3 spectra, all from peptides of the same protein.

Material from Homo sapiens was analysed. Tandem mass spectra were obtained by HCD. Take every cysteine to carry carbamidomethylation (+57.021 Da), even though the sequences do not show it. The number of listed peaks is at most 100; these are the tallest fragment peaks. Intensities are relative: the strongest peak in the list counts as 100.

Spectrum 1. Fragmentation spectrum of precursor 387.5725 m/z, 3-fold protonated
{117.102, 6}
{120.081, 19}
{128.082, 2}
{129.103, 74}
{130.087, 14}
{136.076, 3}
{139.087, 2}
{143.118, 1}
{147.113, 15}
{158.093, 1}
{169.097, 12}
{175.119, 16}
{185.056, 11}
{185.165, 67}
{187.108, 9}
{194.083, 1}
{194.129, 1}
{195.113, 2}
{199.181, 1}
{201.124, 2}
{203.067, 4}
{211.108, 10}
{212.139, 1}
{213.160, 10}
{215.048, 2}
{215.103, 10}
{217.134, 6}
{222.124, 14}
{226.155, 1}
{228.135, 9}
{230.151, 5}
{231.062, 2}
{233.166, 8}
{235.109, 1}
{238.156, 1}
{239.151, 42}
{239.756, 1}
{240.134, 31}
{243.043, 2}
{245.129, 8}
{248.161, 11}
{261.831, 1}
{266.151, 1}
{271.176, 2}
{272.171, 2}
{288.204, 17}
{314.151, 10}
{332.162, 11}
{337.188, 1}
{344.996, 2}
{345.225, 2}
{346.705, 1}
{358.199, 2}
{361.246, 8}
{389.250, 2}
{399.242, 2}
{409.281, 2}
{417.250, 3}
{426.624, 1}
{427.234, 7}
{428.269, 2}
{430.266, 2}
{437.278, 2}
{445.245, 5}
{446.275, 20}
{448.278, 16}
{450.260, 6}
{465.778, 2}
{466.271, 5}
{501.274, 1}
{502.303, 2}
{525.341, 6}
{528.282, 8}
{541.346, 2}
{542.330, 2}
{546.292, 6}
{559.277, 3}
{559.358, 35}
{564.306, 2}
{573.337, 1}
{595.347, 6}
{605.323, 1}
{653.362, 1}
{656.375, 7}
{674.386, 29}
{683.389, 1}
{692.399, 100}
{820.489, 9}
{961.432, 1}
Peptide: LVQKPFSLTK
Probability correct: 99%
Labelled peaks:
y1 +K	147.113
y2 +T	248.161
y3 +L	361.246
y4 +S	448.278
y5 +F	595.347
y6 +P	692.399
y6++	346.705
y7 +K	820.489
b2 +LV	213.160
y1-H2O	129.103
y1-NH3	130.087
y2-H2O	230.151
y4-H2O	430.266
y6-H2O	674.386
y8-H2O++	465.778
y8-NH3++	466.271
b4-H2O++	226.155
a2	185.165
int. SL	201.124
int. PF-CO	217.134
int. VQ	228.135
int. FS	235.109
int. PF	245.129
int. PFS-H2O	314.151
int. PFS	332.162
int. PFSL	445.245
int. PFSLT	546.292
Imm-F	120.081

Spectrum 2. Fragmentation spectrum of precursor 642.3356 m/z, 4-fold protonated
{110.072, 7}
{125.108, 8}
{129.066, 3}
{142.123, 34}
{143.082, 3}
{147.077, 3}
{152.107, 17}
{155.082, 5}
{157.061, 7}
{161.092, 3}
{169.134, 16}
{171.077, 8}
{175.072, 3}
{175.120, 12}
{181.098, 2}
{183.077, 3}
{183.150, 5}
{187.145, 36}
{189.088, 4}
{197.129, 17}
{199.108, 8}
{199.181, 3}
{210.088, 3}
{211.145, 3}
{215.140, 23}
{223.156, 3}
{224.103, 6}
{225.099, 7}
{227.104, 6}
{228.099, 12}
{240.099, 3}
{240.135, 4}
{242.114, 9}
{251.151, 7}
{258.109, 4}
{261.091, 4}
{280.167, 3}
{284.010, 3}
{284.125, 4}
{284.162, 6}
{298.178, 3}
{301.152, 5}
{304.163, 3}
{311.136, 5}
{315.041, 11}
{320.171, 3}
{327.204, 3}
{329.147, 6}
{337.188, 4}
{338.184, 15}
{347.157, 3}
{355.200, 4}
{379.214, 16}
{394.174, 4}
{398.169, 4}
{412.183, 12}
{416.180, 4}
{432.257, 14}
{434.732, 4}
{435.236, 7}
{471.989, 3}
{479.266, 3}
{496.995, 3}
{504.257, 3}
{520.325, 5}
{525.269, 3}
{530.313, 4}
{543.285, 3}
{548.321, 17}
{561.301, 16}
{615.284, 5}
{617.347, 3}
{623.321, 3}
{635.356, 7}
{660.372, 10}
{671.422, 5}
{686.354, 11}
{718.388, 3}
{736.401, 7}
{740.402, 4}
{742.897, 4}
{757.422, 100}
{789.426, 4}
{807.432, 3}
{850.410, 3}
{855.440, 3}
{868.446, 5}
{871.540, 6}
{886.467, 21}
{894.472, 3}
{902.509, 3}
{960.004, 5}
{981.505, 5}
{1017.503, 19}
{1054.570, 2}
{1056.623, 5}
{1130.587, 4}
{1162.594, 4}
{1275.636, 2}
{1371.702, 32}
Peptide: LTSSATSPISHLPGSLMEPVEKER
Probability correct: 99%
Labelled peaks:
y1 +R	175.120
y2 +E	304.163
y3 +K	432.257
y4 +E	561.301
y5 +V	660.372
y6 +P	757.422
y6++	379.214
y7 +E	886.467
y8 +M	1017.503
y9 +L	1130.587
y12 +PGS	1371.702
y12++	686.354
y13++ +L	742.897
y17++	960.004
b2 +LT	215.140
y6-NH3	740.402
y7-H2O	868.446
y7-H2O++	434.732
b2-H2O	197.129
b3-H2O	284.162
b6-H2O	543.285
a2	187.145
int. SS-CO	147.077
int. PG	155.082
int. SS-H2O	157.061
int. TS-CO	161.092
int. TS-H2O	171.077
int. SS	175.072
int. PI-CO	183.150
int. TS	189.088
int. EP-CO	199.108
int. PI	211.145
int. HL-CO	223.156
int. PGS-H2O	224.103
int. SH	225.099
int. EP	227.104
int. PGS	242.114
int. HL	251.151
int. ME	261.091
int. SPI-H2O	280.167
int. SPI	298.178
int. ISH-H2O	320.171
int. ISH	338.184
int. TSSA	347.157
int. LPGS	355.200
int. PISH	435.236
int. PISHL	548.321
int. PGSLME	615.284
Imm-H	110.072

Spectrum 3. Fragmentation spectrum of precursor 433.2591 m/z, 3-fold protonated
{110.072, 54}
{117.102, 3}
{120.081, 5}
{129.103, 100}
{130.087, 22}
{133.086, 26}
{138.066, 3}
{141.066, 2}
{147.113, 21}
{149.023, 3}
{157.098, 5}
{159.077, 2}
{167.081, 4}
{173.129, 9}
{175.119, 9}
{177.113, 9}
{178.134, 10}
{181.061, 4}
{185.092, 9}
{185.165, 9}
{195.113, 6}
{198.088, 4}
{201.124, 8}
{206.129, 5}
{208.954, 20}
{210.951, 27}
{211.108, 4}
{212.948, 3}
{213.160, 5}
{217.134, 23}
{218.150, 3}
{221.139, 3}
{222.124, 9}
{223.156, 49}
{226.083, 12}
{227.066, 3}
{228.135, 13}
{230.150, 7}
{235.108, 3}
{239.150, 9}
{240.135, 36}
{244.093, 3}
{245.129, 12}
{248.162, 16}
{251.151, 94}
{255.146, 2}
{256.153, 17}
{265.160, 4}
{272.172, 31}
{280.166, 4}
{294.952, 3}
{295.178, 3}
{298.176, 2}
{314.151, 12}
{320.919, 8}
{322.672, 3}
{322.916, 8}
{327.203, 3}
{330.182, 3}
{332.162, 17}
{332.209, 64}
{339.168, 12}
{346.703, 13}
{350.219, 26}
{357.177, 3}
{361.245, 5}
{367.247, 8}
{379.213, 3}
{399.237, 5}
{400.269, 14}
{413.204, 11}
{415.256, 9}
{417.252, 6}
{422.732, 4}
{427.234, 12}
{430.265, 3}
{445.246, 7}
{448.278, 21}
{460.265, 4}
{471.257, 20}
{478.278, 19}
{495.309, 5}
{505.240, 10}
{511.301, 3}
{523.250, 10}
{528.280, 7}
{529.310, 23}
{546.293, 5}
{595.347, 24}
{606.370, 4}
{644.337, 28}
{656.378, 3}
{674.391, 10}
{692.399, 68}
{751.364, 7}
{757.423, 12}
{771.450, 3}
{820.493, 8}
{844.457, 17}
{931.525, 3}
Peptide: HLVQKPFSLTK
Probability correct: 99%
Labelled peaks:
y1 +K	147.113
y2 +T	248.162
y3 +L	361.245
y4 +S	448.278
y5 +F	595.347
y5++	298.176
y6 +P	692.399
y6++	346.703
y7 +K	820.493
b2 +HL	251.151
b3 +V	350.219
b4 +Q	478.278
b5 +K	606.370
y1-H2O	129.103
y1-NH3	130.087
y2-H2O	230.150
y4-H2O	430.265
y6-H2O	674.391
y8-NH3	931.525
b3-H2O	332.209
b4-H2O	460.265
b5-NH3++	295.178
a2	223.156
int. SL-CO	173.129
int. LV-CO	185.165
int. SL	201.124
int. LV	213.160
int. PF-CO	217.134
int. VQ	228.135
int. FS	235.108
int. PF	245.129
int. PFS-H2O	314.151
int. PFS	332.162
int. PFSL	445.246
int. PFSLT	546.293
Imm-H	110.072
Imm-F	120.081

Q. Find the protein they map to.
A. FAST kinase domain-containing protein 4 (TBRG4, Q969Z0).

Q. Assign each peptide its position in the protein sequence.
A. LTSSATSPISHLPGSLMEPVEKER (39-62), HLVQKPFSLTK (282-292), LVQKPFSLTK (283-292).

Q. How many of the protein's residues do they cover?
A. Covered residues: 35/631 (6%).